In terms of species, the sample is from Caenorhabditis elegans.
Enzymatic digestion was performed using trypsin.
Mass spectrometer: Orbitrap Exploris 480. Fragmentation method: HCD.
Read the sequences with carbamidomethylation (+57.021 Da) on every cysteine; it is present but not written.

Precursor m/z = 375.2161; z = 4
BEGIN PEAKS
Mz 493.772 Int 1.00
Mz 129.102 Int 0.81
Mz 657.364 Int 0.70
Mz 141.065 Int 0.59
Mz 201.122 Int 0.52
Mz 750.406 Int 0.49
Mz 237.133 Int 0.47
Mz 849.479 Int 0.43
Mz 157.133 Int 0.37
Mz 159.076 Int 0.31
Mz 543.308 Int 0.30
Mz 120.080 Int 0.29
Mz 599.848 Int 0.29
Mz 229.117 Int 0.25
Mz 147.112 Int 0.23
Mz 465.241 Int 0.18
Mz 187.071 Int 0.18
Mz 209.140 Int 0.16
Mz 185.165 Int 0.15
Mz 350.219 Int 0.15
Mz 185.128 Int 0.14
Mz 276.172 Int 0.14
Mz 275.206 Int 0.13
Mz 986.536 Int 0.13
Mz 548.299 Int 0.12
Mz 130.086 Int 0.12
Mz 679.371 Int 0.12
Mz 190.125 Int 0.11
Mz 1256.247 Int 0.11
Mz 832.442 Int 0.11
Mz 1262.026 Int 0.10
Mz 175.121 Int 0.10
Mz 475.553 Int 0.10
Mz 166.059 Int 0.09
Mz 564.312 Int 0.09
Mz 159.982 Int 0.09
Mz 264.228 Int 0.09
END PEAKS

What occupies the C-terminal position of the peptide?
The residue is lysine (K).

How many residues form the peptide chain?
The peptide has 13 residues.

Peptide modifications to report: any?
No modification to report.

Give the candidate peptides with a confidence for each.
IADLVHVAEQFKK
Est. probability: 0.99

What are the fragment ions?
120.080: F immonium; 129.102: y1-H2O; 130.086: y1-NH3; 147.112: y1; 157.133: a2; 159.076: internal AD-CO; 185.128: b2; 187.071: internal AD; 201.122: internal DL-CO; 209.140: internal VH-CO; 229.117: internal DL; 237.133: internal VH; 275.206: y2; 276.172: internal FK; 350.219: internal LVH; 465.241: internal DLVH; 493.772: y8^2; 543.308: y9^2; 599.848: y10^2; 657.364: y11^2; 679.371: y5; 750.406: y6; 849.479: y7; 986.536: y8

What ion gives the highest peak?
The peak at m/z 493.772 comes from y8^2, that is, the last 8 residues (HVAEQFKK), charge 2+.

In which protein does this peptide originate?
Nuclear pore protein (npp-13, Q9BKT9), residues 630 to 642.

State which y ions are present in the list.
y1, y2, y5, y6, y7, y8, y9, y10 and y11.